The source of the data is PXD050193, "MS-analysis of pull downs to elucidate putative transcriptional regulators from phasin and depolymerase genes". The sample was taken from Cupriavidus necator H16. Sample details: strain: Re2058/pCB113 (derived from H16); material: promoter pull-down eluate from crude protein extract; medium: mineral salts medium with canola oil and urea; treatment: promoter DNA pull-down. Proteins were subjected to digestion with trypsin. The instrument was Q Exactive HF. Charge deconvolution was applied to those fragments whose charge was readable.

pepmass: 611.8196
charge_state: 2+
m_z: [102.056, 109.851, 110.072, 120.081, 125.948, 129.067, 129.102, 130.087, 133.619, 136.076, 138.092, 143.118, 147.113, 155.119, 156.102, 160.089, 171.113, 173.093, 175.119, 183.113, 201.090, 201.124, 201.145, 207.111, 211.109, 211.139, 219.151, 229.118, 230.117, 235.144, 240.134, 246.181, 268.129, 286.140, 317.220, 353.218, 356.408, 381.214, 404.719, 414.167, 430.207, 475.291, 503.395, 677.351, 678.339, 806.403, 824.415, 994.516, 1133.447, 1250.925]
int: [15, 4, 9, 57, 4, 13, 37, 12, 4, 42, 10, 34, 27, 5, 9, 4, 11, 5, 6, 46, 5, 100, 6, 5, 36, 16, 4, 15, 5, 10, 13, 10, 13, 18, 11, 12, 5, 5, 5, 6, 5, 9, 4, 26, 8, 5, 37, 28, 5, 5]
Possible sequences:
  EVGLFSDGTAVK | secure, 99%
Formula: C54H87N13O19
Precursor mass error: +0.4 ppm
Backbone bonds with an ion: 8 of 11
Source protein: L-threonine dehydratase (ilvA, Q0KEJ4)
Location: 233-244
Observed mass: 1221.625 Da
Residues the ladder does not order: E1-V2, S6-D7, G8-T9
Assigned peaks:
102.06,a(1)
120.08,immonium F
129.10,y(1)-H2O
130.09,y(1)-NH3
143.12,internal GL-CO
147.11,y(1)
171.11,internal GL
173.09,internal TA
201.12,a(2)
211.11,b(2)-H2O
229.12,b(2)
246.18,y(2)
268.13,b(3)-H2O
286.14,b(3)
317.22,y(3)
381.21,b(4)-H2O
475.29,y(5)
677.35,y(7)
806.40,y(8)-H2O
824.42,y(8)
994.52,y(10)